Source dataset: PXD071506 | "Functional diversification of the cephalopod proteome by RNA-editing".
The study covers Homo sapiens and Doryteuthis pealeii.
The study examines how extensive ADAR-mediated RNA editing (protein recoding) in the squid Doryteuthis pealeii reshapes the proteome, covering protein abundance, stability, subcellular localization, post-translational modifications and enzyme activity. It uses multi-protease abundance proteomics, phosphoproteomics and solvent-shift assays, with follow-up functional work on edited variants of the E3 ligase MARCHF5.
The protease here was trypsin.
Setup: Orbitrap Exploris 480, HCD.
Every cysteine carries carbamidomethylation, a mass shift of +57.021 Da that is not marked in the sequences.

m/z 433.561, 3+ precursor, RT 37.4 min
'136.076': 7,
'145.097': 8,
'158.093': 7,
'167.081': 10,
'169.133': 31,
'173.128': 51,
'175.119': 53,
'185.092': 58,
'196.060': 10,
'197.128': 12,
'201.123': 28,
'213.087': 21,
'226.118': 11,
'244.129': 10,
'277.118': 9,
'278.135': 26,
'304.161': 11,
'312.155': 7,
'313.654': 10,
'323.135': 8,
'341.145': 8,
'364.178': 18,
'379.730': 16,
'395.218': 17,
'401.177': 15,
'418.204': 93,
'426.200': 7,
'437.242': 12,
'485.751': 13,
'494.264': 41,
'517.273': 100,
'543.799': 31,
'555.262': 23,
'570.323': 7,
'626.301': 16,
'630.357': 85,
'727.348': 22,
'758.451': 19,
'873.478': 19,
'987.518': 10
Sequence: DPVNDKLVNER
Probability correct: 0.99
Runners-up: nothing close
Elemental formula: C54H91N17O20
Protein match: Sodium/potassium-transporting ATPase subunit alpha (A4LAB2)
Location: 843-853
Peak identities: 158.093 [y1-17], 169.133 [internal PV-28], 175.119 [y1], 185.092 [a2], 197.128 [internal PV], 213.087 [b2], 244.129 [internal DK], 304.161 [y2], 312.155 [b3], 379.730 [y6^2], 395.218 [y10^3], 401.177 [y3-17], 418.204 [y3], 426.200 [b4], 437.242 [y7^2], 485.751 [y8-17^2], 494.264 [y8^2], 517.273 [y4], 543.799 [y9^2], 630.357 [y5], 758.451 [y6], 873.478 [y7], 987.518 [y8]